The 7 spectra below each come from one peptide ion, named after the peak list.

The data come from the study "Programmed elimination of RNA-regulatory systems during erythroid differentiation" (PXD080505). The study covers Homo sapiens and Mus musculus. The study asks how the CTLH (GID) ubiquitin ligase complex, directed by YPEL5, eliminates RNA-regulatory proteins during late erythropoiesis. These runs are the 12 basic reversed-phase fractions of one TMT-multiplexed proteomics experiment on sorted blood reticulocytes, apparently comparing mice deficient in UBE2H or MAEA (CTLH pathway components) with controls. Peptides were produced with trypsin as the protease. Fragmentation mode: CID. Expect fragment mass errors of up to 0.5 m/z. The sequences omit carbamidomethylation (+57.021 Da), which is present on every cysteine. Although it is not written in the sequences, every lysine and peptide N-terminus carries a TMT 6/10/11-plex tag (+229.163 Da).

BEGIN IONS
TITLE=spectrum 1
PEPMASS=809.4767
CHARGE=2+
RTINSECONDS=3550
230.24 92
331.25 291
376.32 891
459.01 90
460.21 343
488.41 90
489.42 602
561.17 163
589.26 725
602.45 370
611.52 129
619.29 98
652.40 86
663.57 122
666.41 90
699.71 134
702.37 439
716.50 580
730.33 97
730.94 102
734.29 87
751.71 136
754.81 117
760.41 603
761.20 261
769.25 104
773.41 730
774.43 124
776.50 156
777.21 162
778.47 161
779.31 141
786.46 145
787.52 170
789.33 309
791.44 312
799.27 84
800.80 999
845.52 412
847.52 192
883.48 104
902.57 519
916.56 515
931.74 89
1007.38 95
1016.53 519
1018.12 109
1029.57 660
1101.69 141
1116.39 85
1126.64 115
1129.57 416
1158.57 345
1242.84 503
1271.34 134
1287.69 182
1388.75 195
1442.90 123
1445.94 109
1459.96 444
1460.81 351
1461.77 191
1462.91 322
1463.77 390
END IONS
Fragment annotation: 331.25 (b1), 376.32 (y1), 459.01 (y6++), 460.21 (b2), 489.42 (y2), 561.17 (a3), 589.26 (b3), 602.45 (y3), 702.37 (b4), 716.50 (y4), 773.41 (b5), 774.43 (b5 isotope), 800.80 (precursor-H2O++), 845.52 (y5), 902.57 (b6), 916.56 (y6), 1016.53 (b7), 1029.57 (y7), 1129.57 (b8), 1158.57 (y8), 1287.69 (y9)
Best hit: TEELAENILK (firm)
PTMs: only the fixed ones
Molecular formula: C66[13C]8H126N14[15N]2O23
Matched intensity: 56%

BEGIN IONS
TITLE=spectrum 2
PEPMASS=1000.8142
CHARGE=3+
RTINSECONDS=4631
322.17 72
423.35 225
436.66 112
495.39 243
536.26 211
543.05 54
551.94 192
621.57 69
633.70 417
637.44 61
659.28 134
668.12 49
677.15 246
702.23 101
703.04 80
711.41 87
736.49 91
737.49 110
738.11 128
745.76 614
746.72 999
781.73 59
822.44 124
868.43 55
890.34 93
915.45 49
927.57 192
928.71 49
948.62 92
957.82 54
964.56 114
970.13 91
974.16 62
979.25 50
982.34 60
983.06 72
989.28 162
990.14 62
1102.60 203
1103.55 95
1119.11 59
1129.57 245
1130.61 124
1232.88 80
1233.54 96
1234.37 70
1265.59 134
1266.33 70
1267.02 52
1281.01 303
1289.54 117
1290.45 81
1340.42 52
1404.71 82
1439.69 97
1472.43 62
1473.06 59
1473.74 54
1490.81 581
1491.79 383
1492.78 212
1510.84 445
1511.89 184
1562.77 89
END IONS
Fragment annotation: 322.17 (y2), 423.35 (y3), 495.39 (b8++), 536.26 (y4), 551.94 (b9++), 633.70 (b10++), 637.44 (y5), 659.28 (b4), 677.15 (b11++), 711.41 (b12-H2O++), 745.76 (y12++), 746.72 (b13-H2O++ or b5), 781.73 (y13++), 822.44 (y7), 868.43 (y15++), 890.34 (b7), 927.57 (b16-H2O++), 964.56 (y8-H2O), 982.34 (y8), 989.28 (b8), 990.14 (b8 isotope), 1102.60 (b9), 1103.55 (b9 isotope), 1129.57 (y9), 1130.61 (y9 isotope), 1233.54 (b21++), 1265.59 (b10), 1281.01 (b22-H2O++), 1289.54 (b22++), 1340.42 (b23++), 1404.71 (b24-H2O++), 1439.69 (b12), 1473.74 (y12-NH3), 1490.81 (y12), 1491.79 (y12 isotope), 1510.84 (b13), 1511.89 (b13 isotope)
Best hit: NDAESSGVLYSSAPTYFCGQTLTFR (firm)
PTMs: only the fixed ones
Molecular formula: C129[13C]4H199N32[15N]O44S
Matched intensity: 78%

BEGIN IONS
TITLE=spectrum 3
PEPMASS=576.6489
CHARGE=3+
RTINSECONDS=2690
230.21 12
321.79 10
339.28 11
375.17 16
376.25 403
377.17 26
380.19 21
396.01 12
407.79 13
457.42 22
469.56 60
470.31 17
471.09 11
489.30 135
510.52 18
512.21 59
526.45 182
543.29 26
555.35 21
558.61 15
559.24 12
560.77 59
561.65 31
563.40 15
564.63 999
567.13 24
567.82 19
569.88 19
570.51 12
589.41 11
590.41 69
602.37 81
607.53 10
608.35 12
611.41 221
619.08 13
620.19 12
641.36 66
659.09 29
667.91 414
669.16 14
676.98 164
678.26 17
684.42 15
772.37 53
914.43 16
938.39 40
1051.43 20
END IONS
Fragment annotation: 376.25 (y1), 489.30 (y2), 526.45 (b7++), 543.29 (b3-H2O), 560.77 (b8-H2O++), 590.41 (y3), 611.41 (b9-H2O++), 667.91 (b10-H2O++), 676.98 (b10++), 938.39 (b6), 1051.43 (b7)
Best hit: M[Oxidation]ALDDM[Oxidation]ISTLK (firm)
PTMs: oxidation on M1 and oxidation on M6
Molecular formula: C68[13C]8H132N14[15N]2O24S2
Matched intensity: 49%

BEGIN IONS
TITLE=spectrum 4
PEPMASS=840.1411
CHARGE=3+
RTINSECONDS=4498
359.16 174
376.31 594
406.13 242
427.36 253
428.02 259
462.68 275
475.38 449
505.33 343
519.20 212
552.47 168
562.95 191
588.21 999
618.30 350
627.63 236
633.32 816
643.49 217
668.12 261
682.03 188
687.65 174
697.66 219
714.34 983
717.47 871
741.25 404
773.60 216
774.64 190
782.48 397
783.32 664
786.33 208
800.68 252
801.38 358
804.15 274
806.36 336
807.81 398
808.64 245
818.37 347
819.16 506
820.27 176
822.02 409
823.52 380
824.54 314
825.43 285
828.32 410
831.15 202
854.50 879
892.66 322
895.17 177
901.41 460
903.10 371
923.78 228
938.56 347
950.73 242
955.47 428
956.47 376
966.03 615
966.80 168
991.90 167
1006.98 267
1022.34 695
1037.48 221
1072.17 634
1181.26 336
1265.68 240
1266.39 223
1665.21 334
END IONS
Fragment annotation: 359.16 (b1), 376.31 (y1), 406.13 (b5++), 428.02 (y5++), 462.68 (b6++), 475.38 (y2), 519.20 (b7++), 562.95 (y8++), 627.63 (y9++), 633.32 (b9++), 682.03 (b16+++), 714.34 (b4), 717.47 (y4), 741.25 (y11++), 783.32 (b12++), 854.50 (y5), 892.66 (b14-H2O++), 901.41 (b14++), 903.10 (y14++), 938.56 (y15++), 966.03 (b15++), 1006.98 (y16++), 1022.34 (b16++), 1037.48 (b7), 1072.17 (b17++), 1265.68 (b9)
Best hit: EFHAPLIIDENGVHELVK (firm)
PTMs: only the fixed ones
Molecular formula: C110[13C]8H186N26[15N]2O32
Matched intensity: 50%

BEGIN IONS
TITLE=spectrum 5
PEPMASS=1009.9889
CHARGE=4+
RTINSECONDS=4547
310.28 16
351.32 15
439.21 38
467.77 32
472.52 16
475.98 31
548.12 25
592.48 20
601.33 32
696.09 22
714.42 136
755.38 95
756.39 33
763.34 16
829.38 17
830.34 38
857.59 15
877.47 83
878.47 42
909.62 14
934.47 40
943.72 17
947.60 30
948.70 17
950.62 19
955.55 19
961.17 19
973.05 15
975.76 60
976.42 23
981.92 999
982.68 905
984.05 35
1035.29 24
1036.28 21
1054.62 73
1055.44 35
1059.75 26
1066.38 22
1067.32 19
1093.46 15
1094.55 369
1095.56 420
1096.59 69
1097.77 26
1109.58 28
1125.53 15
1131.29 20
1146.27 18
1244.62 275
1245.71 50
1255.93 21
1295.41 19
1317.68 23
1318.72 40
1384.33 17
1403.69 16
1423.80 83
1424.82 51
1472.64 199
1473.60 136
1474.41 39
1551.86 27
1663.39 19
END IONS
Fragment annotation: 439.21 (b5++), 467.77 (b6++), 714.42 (b4), 755.38 (y7), 756.39 (y7 isotope), 877.47 (b5), 878.47 (b5 isotope), 934.47 (b6), 981.92 (y24+++), 1035.29 (y25+++), 1094.55 (b7), 1095.56 (y8-NH3), 1096.59 (y8-NH3 isotope), 1317.68 (y21++), 1403.69 (b10), 1423.80 (y23++), 1472.64 (y24++)
Best hit: EIELYGCPPDFPEEEEEEEESSAKPGDIVVR (good)
PTMs: only the fixed ones
Molecular formula: C170[13C]8H272N38[15N]2O64S
Matched intensity: 52%

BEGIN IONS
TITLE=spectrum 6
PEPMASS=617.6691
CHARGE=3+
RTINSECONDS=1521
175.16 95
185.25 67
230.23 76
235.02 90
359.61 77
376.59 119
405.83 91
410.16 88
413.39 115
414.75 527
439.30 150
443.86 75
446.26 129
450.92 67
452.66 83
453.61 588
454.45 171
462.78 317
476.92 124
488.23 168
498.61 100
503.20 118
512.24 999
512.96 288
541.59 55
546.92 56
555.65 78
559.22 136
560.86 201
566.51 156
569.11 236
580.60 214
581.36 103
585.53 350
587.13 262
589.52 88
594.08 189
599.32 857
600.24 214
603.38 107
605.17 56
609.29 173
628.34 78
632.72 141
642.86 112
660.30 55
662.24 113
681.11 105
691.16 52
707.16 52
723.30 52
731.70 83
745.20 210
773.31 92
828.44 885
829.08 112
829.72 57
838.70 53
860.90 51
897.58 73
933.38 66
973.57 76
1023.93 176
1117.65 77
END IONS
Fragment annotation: 175.16 (y1), 405.83 (y8-H2O++), 413.39 (b7++), 414.75 (y8++), 453.61 (b8-H2O++), 462.78 (b8++), 503.20 (b9-H2O++), 512.24 (b9++), 560.86 (b10++), 585.53 (y12++), 587.13 (y5), 589.52 (b11++), 632.72 (b12++), 681.11 (b13++ or b5), 828.44 (y8)
Best hit: HLGGSGSVVPGSPSLDR (firm)
PTMs: only the fixed ones
Molecular formula: C76[13C]4H132N23[15N]O26
Matched intensity: 44%

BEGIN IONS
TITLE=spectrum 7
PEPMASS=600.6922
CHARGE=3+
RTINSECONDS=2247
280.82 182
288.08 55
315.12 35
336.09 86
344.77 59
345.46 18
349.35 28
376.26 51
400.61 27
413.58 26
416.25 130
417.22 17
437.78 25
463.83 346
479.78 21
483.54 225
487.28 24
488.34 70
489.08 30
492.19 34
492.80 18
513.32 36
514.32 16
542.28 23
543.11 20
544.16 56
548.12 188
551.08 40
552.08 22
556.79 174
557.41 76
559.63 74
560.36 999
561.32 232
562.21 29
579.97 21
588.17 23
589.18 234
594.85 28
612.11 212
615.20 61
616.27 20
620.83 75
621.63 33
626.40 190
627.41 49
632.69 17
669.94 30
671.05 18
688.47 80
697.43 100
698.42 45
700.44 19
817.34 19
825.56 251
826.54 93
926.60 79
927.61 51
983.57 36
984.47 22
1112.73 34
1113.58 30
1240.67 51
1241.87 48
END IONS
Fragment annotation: 280.82 (y3++), 344.77 (y4++), 376.26 (y1), 437.78 (y6++), 463.83 (b7++), 483.54 (b8-H2O++), 488.34 (y7++), 513.32 (b3), 514.32 (b3 isotope), 542.28 (y3-H2O), 548.12 (b9-H2O++), 556.79 (b9++), 560.36 (y3), 561.32 (y3 isotope), 612.11 (b10-H2O++), 620.83 (b10++), 626.40 (b4), 627.41 (b4 isotope), 688.47 (y4), 697.43 (b5), 698.42 (b5 isotope), 825.56 (b6), 826.54 (b6 isotope), 926.60 (b7), 927.61 (b7 isotope), 983.57 (b8), 984.47 (b8 isotope), 1112.73 (b9), 1113.58 (b9 isotope), 1240.67 (b10), 1241.87 (b10 isotope)
Best hit: VALIAQTGEQPSK (firm)
PTMs: only the fixed ones
Molecular formula: C74[13C]8H140N18[15N]2O24
Matched intensity: 75%